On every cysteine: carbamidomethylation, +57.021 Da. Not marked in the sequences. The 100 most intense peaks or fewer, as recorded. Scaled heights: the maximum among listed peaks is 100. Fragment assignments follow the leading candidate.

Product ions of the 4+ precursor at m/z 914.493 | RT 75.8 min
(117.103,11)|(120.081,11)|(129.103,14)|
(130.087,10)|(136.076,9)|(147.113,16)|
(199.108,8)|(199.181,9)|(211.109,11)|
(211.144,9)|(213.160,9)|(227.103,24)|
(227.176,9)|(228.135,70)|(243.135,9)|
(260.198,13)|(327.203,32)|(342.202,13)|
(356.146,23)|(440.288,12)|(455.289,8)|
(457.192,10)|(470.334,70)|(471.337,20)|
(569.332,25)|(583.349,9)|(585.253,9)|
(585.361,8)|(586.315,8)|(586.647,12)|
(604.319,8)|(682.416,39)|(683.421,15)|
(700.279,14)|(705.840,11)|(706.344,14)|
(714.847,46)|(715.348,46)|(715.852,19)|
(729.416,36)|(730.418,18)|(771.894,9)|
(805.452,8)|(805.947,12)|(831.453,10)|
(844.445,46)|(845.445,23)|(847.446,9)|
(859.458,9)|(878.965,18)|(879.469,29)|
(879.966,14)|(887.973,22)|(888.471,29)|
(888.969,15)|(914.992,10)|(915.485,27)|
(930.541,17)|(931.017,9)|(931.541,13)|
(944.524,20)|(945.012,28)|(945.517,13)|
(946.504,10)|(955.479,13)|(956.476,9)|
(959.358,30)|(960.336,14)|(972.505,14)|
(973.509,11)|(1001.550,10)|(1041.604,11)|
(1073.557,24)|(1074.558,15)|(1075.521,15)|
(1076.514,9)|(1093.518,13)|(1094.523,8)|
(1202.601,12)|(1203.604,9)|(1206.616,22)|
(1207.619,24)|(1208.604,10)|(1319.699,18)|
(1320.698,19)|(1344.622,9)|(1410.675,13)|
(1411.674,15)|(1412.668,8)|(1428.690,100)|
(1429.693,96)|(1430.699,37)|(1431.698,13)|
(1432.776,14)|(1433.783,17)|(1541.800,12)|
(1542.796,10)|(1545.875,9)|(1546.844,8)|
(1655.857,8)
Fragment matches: 147.113: y1, 260.198: y2, 470.334: y4, 585.361: y5, 729.416: y7, 844.445: y8, 972.505: y9, 1073.557: y10, 1202.601: y11, 1428.690: y13, 714.847: y13²⁺, 228.135: b2, 327.203: b3, 440.288: b4, 569.332: b5, 682.416: b6, 1041.604: b9, 887.973: b15²⁺, 944.524: b16²⁺, 129.103: y1-H2O, 130.087: y1-NH3, 955.479: y9-NH3, 1410.675: y13-H2O, 1411.674: y13-NH3, 705.840: y13-H2O²⁺, 706.344: y13-NH3²⁺, 1655.857: y29-H2O²⁺, 211.109: b2-NH3, 805.452: b14-H2O²⁺, 805.947: b14-NH3²⁺, 878.965: b15-H2O²⁺, 879.469: b15-NH3²⁺, 199.108: int PE-CO, 199.181: int LI-CO, 211.144: int LP, 213.160: int VL, 227.103: int PE, 227.176: int LI, 243.135: int LE, 342.202: int VLE, 356.146: int PEE, 455.289: int VLEL, 457.192: int PEET, 585.253: int PEETQ, 700.279: int PEETQD, 136.076: Imm-Y, 471.337: y4+i, 683.421: b6+i, 715.348: y13²⁺+i, 715.852: y13²⁺+2i, 730.418: y7+i, 845.445: y8+i, 879.966: b15-NH3²⁺+i, 888.471: b15²⁺+i, 888.969: b15²⁺+2i, 956.476: y9-NH3+i, 973.509: y9+i, 1074.558: y10+i, 1203.604: y11+i, 1412.668: y13-NH3+i, 1429.693: y13+i, 1430.699: y13+2i, 1431.698: y13+3i
Possible peptides:
- VQVLELPYVKEELSM[Oxidation]LILLPEETQDGSDPLLK (confidence 99%)
Elemental formula: C165H272N36O54S | Calculated monoisotopic mass: 3653.9365 Da | Cleavages seen: 18 of 31 | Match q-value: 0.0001 | Precursor neutral mass: 3653.943 Da | Residues whose order the peaks leave open: V1-Q2, P7-V9, K10-M15, P20-E21, G26-S27, P29-L30

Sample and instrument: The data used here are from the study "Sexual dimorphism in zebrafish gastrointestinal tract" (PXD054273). The sample comes from Danio rerio. The sample: material: gastrointestinal tract. The proteins underwent trypsin digestion. These are HCD spectra acquired on Q Exactive HF.